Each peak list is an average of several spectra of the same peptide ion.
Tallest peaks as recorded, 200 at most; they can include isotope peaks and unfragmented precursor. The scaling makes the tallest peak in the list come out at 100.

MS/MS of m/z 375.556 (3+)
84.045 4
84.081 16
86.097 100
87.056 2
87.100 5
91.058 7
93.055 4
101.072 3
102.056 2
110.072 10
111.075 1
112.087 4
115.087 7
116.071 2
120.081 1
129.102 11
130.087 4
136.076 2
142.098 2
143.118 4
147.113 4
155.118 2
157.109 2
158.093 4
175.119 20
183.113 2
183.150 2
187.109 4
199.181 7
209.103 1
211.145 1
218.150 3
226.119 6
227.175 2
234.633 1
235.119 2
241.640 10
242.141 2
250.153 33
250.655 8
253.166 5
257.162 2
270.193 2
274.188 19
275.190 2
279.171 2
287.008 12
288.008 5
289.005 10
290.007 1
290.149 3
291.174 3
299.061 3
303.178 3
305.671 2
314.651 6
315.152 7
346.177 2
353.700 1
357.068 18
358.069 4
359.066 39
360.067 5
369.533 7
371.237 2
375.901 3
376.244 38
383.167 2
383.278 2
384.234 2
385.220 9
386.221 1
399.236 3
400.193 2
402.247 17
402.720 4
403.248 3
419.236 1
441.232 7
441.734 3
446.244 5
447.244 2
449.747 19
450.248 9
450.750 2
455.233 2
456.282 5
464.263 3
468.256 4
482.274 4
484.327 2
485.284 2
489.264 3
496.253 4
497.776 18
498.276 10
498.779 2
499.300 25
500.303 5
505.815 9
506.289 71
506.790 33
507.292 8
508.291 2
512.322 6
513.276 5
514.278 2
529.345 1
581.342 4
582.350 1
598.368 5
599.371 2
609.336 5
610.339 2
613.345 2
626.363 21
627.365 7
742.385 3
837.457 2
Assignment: ILRENPQVR
Assignment confidence: secure
Other possibilities: none close
Elemental formula: C48H85N17O14 | Explained intensity: 63%
Explained peaks: 175.119 y_1 +R | 274.188 y_2 +V | 402.247 y_3 +Q | 499.300 y_4 +P | 250.153 y_4++ | 613.345 y_5 +N | 742.385 y_6 +E | 449.747 y_7++ +R | 506.289 y_8++ +L | 227.175 b_2 +IL | 383.278 b_3 +R | 512.322 b_4 +E | 626.363 b_5 +N | 157.109 y_1-H2O | 158.093 y_1-NH3 | 257.162 y_2-NH3 | 384.234 y_3-H2O | 385.220 y_3-NH3 | 482.274 y_4-NH3 | 241.640 y_4-NH3++ | 441.232 y_7-NH3++ | 497.776 y_8-NH3++ | 609.336 b_5-NH3 | 353.700 b_6-NH3++ | 199.181 a_2 | 484.327 a_4 | 598.368 a_5 | 226.119 PQ internal | 270.193 LR internal | 399.236 LRE internal | 400.193 REN internal | 513.276 LREN internal | 84.045 E-H2O immonium | 86.097 L/I immonium | 87.056 N immonium | 101.072 Q immonium | 102.056 E immonium | 112.087 R-NH3 immonium | 87.100 L/I immonium iso1 | 242.141 y_4-NH3++ iso1 | 250.655 y_4++ iso1 | 275.190 y_2 iso1 | 386.221 y_3-NH3 iso1 | 403.248 y_3 iso1 | 441.734 y_7-NH3++ iso1 | 450.248 y_7++ iso1 | 450.750 y_7++ iso2 | 498.276 y_8-NH3++ iso1 | 498.779 y_8-NH3++ iso2 | 500.303 y_4 iso1 | 506.790 y_8++ iso1 | 507.292 y_8++ iso2 | 514.278 LREN internal iso1 | 599.371 a_5 iso1 | 610.339 b_5-NH3 iso1 | 627.365 b_5 iso1

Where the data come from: In terms of species, the sample is from Escherichia coli. Fragmentation = HCD.